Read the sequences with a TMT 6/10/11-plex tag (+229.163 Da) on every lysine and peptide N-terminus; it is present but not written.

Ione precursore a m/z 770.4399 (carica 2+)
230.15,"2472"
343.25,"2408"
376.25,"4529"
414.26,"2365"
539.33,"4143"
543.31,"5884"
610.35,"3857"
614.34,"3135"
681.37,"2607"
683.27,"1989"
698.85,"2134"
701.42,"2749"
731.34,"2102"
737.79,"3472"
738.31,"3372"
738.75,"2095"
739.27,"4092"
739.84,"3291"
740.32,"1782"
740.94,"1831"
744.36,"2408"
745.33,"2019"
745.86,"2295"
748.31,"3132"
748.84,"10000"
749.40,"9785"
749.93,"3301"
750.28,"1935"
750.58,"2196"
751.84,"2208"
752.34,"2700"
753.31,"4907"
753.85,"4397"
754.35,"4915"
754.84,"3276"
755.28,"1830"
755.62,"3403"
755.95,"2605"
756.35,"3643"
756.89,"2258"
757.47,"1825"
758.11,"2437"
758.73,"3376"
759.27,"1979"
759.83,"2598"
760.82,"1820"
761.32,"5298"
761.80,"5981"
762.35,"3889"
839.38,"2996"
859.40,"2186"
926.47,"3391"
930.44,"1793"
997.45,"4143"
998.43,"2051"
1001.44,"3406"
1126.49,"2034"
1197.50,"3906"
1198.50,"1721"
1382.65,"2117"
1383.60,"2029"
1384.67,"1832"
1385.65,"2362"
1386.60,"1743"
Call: LAEASASAAYK [firm]
Mods: only the fixed ones
Molecular formula: C63[13C]8H116N14[15N]2O21
Error: -3.7 ppm
From protein: Msx2-interacting protein (SPEN, Q96T58)
Location: 2181-2191
Stretches of unproven order: A6-S7
Assignments:
m/z 343.25: b1+
m/z 376.25: y1+
m/z 414.26: b2+
m/z 539.33: y2+
m/z 543.31: b3+
m/z 610.35: y3+
m/z 614.34: b4+
m/z 681.37: y4+
m/z 683.27: b5-H2O+
m/z 701.42: b5+
m/z 754.35: b6-H2O+
m/z 761.80: prec-H2O++
m/z 839.38: y6+
m/z 859.40: b7+
m/z 926.47: y7+
m/z 930.44: b8+
m/z 997.45: y8+
m/z 998.43: y8+ 13C
m/z 1001.44: b9+
m/z 1126.49: y9+
m/z 1197.50: y10+
m/z 1198.50: y10+ 13C

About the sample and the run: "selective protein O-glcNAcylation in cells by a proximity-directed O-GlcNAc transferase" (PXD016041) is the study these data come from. The sample was prepared from Homo sapiens. Cleaved with trypsin. How were the spectra acquired? On LTQ Orbitrap, using CID. Fragments were measured at unit resolution, so match them within 0.5 m/z.